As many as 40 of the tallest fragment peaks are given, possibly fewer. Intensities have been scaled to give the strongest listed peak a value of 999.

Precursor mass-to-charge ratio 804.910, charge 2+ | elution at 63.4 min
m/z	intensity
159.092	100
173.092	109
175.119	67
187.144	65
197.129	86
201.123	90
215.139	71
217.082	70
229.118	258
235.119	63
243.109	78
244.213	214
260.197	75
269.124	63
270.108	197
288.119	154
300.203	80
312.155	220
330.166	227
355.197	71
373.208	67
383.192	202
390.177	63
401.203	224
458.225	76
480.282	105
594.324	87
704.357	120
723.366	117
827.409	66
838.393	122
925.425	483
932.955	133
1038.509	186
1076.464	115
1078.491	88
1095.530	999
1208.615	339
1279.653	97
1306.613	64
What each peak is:
260.197  y2+ +LK
480.282  y4+ +GY
594.324  y5+ +N
723.366  y6+ +E
838.393  y7+ +D
925.425  y8+ +S
1038.509  y9+ +L
1095.530  y10+ +G
1208.615  y11+ +L
1279.653  y12+ +A
229.118  b2+ +ID
330.166  b3+ +T
401.203  b4+ +A
312.155  b3-H2O+
383.192  b4-H2O+
201.123  a2+
373.208  a4+
173.092  internal TA
217.082  internal DT
270.108  internal DTA-H2O
288.119  internal DTA
Matches: {"IDTALGLSDENGYLK": 0.99}
PTMs: none | Molecular formula: C70H113N17O26 | Monoisotopic mass: 1607.8043 Da | Matched intensity: 72% | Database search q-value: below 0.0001 | Source protein: Ubiquitin carboxyl-terminal hydrolase (EHI_012290, C4LTM2) | Position in protein: 79-93 | Organism: Entamoeba histolytica | Precursor neutral mass: 1607.805 Da | Residues the ladder does not order: I1-D2, G12-Y13, L14-K15

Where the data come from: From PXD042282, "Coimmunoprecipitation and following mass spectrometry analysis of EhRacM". Sample: Entamoeba histolytica HM-1:IMSS. Conditions of this sample: strain: HM-1:IMSS; material: trophozoites; genotype: empty vector (pEhEx-HA mock); treatment: DSP crosslinking; medium: BIS medium; extract: anti-HA co-immunoprecipitation eluate. Digestion enzyme: trypsin. What were the spectra measured on? Orbitrap Fusion Lumos.